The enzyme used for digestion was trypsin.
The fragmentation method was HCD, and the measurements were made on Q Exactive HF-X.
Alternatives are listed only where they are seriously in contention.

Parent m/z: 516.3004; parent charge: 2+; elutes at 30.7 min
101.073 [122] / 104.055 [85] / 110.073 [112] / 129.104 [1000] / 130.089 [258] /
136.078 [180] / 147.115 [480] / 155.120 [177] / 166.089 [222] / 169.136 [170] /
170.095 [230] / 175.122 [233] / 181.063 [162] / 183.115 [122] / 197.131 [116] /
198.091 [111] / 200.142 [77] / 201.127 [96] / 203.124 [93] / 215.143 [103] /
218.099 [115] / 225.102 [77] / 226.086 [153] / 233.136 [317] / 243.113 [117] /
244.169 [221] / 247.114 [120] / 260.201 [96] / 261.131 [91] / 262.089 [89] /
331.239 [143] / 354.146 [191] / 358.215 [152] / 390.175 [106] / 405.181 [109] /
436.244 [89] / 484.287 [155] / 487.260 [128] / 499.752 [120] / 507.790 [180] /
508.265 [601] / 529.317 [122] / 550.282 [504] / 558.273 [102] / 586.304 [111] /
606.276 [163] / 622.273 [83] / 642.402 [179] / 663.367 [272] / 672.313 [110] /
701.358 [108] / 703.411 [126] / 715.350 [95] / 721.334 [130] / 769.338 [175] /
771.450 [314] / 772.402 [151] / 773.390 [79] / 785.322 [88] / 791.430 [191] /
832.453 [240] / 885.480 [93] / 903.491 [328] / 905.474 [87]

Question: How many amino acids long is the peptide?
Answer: Residues: 10.

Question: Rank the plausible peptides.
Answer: KAEGSLDALK
Match probability: 0.99
Other contenders: none in contention

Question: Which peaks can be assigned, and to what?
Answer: 129.10 y1-H2O | 130.09 y1-NH3 | 147.12 y1 | 183.12 b2-NH3 | 200.14 b2 | 260.20 y2 | 331.24 y3 | 507.79 precursor-NH3++ | 701.36 b7 | 703.41 y7 | 772.40 b8 | 832.45 y8 | 885.48 b9 | 903.49 y9
Likely interfering peptide: M(+15.99)IEIEKPR (2+, m/z 516.29): 175.12 y1 | 261.13 b2 | 390.18 b3 | 529.32 y4 | 642.40 y5 | 771.45 y6